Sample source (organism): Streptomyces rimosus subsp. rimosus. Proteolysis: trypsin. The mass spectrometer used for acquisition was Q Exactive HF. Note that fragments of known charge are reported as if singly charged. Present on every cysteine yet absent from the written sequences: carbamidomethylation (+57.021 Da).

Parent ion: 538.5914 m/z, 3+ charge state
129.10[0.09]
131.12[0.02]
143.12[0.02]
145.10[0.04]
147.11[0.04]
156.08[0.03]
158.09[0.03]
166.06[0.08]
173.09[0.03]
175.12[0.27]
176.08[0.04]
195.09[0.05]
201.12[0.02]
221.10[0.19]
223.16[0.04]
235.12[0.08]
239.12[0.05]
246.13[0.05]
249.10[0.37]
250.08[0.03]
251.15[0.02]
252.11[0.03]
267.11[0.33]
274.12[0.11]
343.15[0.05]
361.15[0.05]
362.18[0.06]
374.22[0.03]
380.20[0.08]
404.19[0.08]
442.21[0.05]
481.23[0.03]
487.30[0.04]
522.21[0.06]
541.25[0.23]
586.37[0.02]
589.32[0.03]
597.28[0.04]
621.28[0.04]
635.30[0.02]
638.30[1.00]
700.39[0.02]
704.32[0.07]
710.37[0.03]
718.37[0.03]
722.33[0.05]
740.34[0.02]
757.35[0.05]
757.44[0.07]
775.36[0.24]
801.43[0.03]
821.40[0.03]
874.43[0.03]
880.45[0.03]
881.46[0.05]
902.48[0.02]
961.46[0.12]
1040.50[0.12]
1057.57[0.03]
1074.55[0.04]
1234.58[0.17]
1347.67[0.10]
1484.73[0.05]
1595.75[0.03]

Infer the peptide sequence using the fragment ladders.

Since the precursor at m/z 538.5914 has charge 3+, its neutral mass is 1612.752 Da.

Reading from the C-terminal end, the y series starts at water plus a proton (19.018):
y1 175.12: +156.10 = R
y3 404.19: +229.07 = a gap consistent with D + N
y4 541.25: +137.06 = H
y5 638.30: +97.05 = P
y6 775.36: +137.06 = H
y7 874.43: +99.07 = V
y8 961.46: +87.03 = S
y9 1074.55: +113.09 = L/I
y10 1234.58: +160.03 = C(+57.02)
y11 1347.67: +113.09 = L/I
y12 1484.73: +137.06 = H
What is left from the last y ion to MH+: 129.03 = E

Start at 1.007 (a proton) and follow the b series from the N-terminus:
b2 267.11: +266.10 = a gap consistent with E + H
b3 380.20: +113.09 = L/I
b(n) 740.34: +360.14 = an unread stretch

Putting the steps together: EHLCLSVHPH<229.07>R. This is not a full sequence. Leu and Ile weigh the same, so both are written L.

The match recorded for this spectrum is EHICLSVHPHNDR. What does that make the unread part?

229.07 = ND (calculated 229.070)
The peptide's calculated mass is 1612.753 Da.

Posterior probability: 99%
Peaks accounted for: y1-NH3+ = 158.09, y1+ = 175.12, internal-LS = 201.12, internal-HI-CO = 223.16, internal-HP = 235.12, a2+ = 239.12, internal-IC-CO = 246.13, b2-H2O+ = 249.10, internal-HI = 251.15, internal-HN = 252.11, b2+ = 267.11, internal-IC = 274.12, internal-CLS-H2O = 343.15, internal-CLS = 361.15, b3-H2O+ = 362.18, b3+ = 380.20, y3+ = 404.19, y8++ = 481.23, b4-H2O+ = 522.21, y4+ = 541.25, y5-NH3+ = 621.28, b5-H2O+ = 635.30, y5+ = 638.30, b6-H2O+ = 722.33, b6+ = 740.34, y6-H2O+ = 757.35, y6+ = 775.36, b7-H2O+ = 821.40, y7+ = 874.43, y8+ = 961.46, y9+ = 1074.55, y10+ = 1234.58, y11+ = 1347.67, y12+ = 1484.73